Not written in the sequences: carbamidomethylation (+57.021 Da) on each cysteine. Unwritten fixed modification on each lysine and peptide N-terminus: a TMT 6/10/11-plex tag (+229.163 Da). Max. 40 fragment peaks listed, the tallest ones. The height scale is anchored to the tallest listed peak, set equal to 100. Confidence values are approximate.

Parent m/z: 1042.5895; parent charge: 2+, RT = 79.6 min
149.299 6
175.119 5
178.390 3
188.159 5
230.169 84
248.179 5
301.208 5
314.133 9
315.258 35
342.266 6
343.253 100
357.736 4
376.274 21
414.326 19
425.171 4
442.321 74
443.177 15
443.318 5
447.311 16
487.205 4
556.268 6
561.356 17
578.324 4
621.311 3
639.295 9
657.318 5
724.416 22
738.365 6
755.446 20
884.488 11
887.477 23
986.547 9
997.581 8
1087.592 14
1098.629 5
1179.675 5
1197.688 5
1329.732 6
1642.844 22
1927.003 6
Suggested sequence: LVPTDEITVYYNAK 99%
PTMs: only the fixed ones; Calculated mass: 2083.1607 Da; Precursor mass error: +1.8 ppm; Protein match: Isoleucine--tRNA ligase, cytoplasmic (Iars1, Q8BU30); Protein positions: 1003-1016; Species: Mus musculus; Cleavage: one end was not made by the enzyme; Residues the ladder does not order: P3-D5
Ions assigned: 343.253: b1, 230.169: tag ion, 442.321: b2, 315.258: a1, 887.477: y5, 724.416: y4, 1642.844: y12, 376.274: y1, 755.446: b5, 414.326: a2, 561.356: y3, 447.311: y2, 443.177: PTDE internal, 1087.592: y7, 884.488: b6, 314.133: PTD internal, 986.547: y6, 997.581: b7, 1329.732: y9, 1197.688: b9, 1098.629: b8, 1179.675: b9-H2O

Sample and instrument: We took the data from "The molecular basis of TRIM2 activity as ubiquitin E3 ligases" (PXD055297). The study's record names Homo sapiens and Mus musculus. The sample: method: TMT isobaric labelling, high pH reversed-phase fractionation, nanoLC-MS/MS DDA; fraction: fraction 3. Enzymatic digestion was performed using trypsin. For these spectra the fragmentation method was HCD.